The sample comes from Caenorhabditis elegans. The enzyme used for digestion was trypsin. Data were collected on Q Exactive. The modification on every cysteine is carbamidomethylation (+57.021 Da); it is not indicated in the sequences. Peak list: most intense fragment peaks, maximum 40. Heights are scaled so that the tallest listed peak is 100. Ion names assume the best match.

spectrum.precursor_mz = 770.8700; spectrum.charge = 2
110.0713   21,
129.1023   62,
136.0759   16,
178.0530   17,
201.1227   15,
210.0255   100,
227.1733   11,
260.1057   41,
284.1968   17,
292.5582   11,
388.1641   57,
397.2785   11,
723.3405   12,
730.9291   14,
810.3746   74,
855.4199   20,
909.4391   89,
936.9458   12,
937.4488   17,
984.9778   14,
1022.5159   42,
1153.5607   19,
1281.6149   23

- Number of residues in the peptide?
  Peptide length = 13 residues.

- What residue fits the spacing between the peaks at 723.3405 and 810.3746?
  The residue matching the gap of 87.0341 is serine (S), residue mass 87.0320.

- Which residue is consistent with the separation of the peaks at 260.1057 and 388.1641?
  The match is glutamine (Q): gap 128.0584, residue mass 128.0586.

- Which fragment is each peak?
  260.1057 -> b2, 388.1641 -> b3, 723.3405 -> y6, 810.3746 -> y7, 909.4391 -> y8, 1022.5159 -> y9, 1153.5607 -> y10, 1281.6149 -> y11

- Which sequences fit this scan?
  VCQMIVSSENFAR (prob. 99%)

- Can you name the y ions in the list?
  y6, y7, y8, y9, y10 and y11.